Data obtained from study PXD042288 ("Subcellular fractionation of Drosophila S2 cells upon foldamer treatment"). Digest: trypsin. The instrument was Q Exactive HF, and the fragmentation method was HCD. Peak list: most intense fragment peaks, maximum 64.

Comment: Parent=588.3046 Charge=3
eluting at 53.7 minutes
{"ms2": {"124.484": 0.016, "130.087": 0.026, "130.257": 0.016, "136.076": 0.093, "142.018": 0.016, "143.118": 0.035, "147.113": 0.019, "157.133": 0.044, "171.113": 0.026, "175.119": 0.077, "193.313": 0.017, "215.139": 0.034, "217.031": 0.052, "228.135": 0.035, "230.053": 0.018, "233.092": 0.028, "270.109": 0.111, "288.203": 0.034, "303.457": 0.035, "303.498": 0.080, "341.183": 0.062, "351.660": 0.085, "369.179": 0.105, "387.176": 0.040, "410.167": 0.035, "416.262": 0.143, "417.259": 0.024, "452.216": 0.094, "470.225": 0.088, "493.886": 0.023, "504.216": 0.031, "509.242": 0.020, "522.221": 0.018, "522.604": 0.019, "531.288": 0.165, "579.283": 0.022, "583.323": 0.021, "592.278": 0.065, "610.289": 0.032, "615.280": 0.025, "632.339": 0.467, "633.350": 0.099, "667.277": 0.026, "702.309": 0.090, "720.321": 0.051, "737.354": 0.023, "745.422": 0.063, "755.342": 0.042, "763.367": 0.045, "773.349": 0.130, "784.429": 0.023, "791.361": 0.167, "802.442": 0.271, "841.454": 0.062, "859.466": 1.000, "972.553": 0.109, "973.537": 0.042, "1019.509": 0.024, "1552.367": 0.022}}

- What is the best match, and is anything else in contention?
  PGDVTYSAIGGLTDQIR
ID confidence: 0.99
Lower-ranked matches: none close

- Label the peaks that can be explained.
  175.12 is y1; 288.20 is y2; 416.26 is y3; 531.29 is y4; 632.34 is y5; 745.42 is y6; 802.44 is y7; 859.47 is y8; 972.55 is y9; 270.11 is b3; 369.18 is b4; 470.23 is b5; 720.32 is b7; 791.36 is b8; 784.43 is y7-H2O; 841.45 is y8-H2O; 452.22 is b5-H2O; 615.28 is b6-H2O; 702.31 is b7-H2O; 773.35 is b8-H2O; 341.18 is a4; 763.37 is a8; 143.12 is internal IG-CO; 171.11 is internal IG; 215.14 is internal LT; 228.14 is internal IGG; 136.08 is imm(Y)

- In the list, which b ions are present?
  b3, b4, b5, b7 and b8.

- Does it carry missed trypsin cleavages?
  Zero missed sites.

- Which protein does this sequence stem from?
  LP16188p (Rpt4-RA, C1C3F8), residues 144 to 160 (shared; other genes: 1).

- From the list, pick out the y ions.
  y1, y2, y3, y4, y5, y6, y7, y8 and y9.